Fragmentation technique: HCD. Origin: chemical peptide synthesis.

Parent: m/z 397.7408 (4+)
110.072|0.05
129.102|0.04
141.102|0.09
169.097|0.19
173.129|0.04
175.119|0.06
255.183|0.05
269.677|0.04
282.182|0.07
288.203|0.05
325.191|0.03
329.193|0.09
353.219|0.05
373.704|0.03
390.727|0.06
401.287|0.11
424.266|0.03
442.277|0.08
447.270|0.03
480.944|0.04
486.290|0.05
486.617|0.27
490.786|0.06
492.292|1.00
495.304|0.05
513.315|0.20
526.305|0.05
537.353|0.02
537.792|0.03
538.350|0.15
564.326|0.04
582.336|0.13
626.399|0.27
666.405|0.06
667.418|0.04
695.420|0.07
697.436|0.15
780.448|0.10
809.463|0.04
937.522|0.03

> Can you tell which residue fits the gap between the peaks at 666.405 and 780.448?
It works out to 114.043, which fits asparagine (N) (residue mass 114.043).

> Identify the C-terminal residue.
Arginine (R).

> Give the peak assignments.
- 175.119: y1 +R
- 288.203: y2 +L
- 401.287: y3 +L
- 538.350: y4 +H
- 269.677: y4^2+
- 666.405: y5 +Q
- 780.448: y6 +N
- 390.727: y6^2+
- 447.270: y7^2+ +I
- 490.786: y8^2+ +S
- 526.305: y9^2+ +A
- 492.292: y13^3+
- 537.353: b5
- 695.420: b7 +AS
- 325.191: y5-NH3^2+
- 424.266: internal PRAV
- 495.304: internal PRAVA
- 582.336: internal PRAVAS
- 110.072: imm. H

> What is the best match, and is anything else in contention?
IPRAVASINQHLLR (prob. 99%)